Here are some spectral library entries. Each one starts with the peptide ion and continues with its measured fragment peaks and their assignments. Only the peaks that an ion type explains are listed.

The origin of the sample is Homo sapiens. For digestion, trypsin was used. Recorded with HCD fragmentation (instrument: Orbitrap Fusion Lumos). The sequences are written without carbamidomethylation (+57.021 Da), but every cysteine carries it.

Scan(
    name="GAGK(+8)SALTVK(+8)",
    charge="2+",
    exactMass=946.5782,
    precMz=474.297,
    x=[155.127,294.202,322.197,355.243,445.786,465.291,468.327,593.352,626.397,775.453],
    relInt=[467,173,330,216,1000,250,198,120,642,95],
    ion=["y1","a4","b4","y3","y9++","prec-H2O++","y4","b7","y6","b9-H2O"]
)
Reliability: 98%